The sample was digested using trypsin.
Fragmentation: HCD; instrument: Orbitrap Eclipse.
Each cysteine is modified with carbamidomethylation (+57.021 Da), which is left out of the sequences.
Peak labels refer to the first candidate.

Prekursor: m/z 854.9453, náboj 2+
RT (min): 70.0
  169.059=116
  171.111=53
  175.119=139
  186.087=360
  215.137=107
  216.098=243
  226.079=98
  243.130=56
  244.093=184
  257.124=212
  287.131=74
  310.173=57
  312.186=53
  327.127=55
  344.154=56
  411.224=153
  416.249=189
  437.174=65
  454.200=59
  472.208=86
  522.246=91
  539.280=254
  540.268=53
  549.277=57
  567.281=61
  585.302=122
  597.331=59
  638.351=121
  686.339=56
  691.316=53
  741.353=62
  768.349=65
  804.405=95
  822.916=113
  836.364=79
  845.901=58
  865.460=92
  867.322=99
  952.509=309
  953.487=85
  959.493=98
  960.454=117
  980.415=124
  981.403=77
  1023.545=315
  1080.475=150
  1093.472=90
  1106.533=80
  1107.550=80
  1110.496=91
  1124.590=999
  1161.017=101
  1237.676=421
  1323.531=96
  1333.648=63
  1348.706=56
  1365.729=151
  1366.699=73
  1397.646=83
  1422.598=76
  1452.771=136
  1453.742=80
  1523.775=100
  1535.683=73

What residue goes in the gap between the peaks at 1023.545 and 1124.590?
A gap of 101.045 fits threonine (T), residue mass 101.048.

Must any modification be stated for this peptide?
No.

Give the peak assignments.
y(2) at 310.173 | y(3) at 411.224 | y(4) at 539.280 | y(5) at 638.351 | y(8) at 952.509 | y(9) at 1023.545 | y(10) at 1124.590 | y(11) at 1237.676 | y(12) at 1365.729 | y(13) at 1452.771 | b(2) at 186.087 | b(3) at 257.124 | b(4) at 344.154 | b(5) at 472.208 | b(6) at 585.302 | b(7) at 686.339 | y(4)-NH3 at 522.246 | y(10)-NH3 at 1107.550 | y(12)-NH3 at 1348.706 | b(2)-NH3 at 169.059 | b(4)-NH3 at 327.127 | b(5)-H2O at 454.200 | b(6)-H2O at 567.281 | int IT at 215.137 | int SQ at 216.098

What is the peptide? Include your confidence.
GQASQITASNLVQTYK (0.99)

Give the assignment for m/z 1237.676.
m/z 1237.676, ion y(11), the last 11 residues (ITASNLVQTYK), charge 1+.

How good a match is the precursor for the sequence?
Error -1.8 ppm vs. calculated m/z 854.9469.

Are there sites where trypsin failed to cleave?
The peptide contains none.

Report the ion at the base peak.
m/z 1124.590 = y(10); the last 10 residues (TASNLVQTYK), charge 1+.